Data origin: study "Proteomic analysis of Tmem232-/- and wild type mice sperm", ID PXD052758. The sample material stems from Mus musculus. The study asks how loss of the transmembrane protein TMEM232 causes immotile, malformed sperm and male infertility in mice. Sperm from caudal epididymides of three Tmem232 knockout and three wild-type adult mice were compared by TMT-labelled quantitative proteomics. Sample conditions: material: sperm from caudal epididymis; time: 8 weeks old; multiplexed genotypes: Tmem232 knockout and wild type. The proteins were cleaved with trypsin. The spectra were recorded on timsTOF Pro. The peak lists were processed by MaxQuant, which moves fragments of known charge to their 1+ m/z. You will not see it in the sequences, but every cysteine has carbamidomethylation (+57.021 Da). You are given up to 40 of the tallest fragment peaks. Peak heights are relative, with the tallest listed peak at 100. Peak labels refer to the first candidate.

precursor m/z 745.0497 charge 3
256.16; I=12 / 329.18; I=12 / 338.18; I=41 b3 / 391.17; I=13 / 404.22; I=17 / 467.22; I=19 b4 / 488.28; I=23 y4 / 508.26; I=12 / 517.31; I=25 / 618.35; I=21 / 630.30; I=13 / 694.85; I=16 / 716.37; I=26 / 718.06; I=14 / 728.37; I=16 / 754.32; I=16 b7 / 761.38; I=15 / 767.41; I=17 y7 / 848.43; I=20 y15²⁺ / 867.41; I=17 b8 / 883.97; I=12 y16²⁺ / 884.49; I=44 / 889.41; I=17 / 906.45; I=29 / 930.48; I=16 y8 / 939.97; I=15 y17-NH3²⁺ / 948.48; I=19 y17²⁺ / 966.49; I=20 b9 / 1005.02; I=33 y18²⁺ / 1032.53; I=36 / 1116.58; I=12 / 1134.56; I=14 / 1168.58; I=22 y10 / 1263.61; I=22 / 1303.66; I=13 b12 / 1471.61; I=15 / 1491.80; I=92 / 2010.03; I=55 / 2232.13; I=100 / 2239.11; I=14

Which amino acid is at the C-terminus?
The residue is arginine (R).

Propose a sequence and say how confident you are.
SHLEAESIVVHTYAAHALER 99%

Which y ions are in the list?
y4, y7, y8, y10, y15, y16, y17 and y18.